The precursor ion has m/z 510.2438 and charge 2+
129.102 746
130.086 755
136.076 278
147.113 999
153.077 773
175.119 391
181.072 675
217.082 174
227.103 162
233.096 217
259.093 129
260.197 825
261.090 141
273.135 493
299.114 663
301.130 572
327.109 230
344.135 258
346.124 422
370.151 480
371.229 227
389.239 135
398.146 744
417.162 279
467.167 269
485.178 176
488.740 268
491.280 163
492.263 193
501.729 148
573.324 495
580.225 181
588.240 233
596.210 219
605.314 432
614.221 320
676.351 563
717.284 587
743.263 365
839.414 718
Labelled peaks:
| m/z | ion |
|---|---|
| 147.113 | y1+ |
| 260.197 | y2+ |
| 389.239 | y3+ |
| 605.314 | y5+ |
| 676.351 | y6+ |
| 839.414 | y7+ |
| 181.072 | b1+ |
| 344.135 | b2+ |
| 129.102 | y1-H2O+ |
| 130.086 | y1-NH3+ |
| 371.229 | y3-H2O+ |
| 153.077 | a1+ |
| 501.729 | precursor-NH3++ |
| 217.082 | int(SE) |
| 259.093 | int(EE) |
| 346.124 | int(SEE) |
| 417.162 | int(ASEE) |
| 136.076 | immonium Y |
Best match: (carb)-HYASEEIK
How sure: 99%
Elemental formula: C44H66N12O16 | Precursor error: +1.1 ppm | Bond coverage: 6 of 7 | Protein match: Spectrin beta chain, non-erythrocytic 1 (SPTBN1, Q01082) | Position in protein: 1982-1989 | Organism: Homo sapiens | Neutral mass: 1018.473 Da

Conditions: Biological source: Homo sapiens. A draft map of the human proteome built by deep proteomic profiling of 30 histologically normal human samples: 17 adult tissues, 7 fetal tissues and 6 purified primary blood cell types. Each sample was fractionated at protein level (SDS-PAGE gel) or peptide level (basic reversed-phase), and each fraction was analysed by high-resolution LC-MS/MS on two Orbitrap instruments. Sample conditions: clinical group: histologically normal; time: fetal; material: brain; extract: basic reversed-phase peptide fractionation; method: basic reversed-phase fractionation, LTQ Orbitrap Elite; fraction: 16. Enzyme: trypsin. Fragmentation | HCD.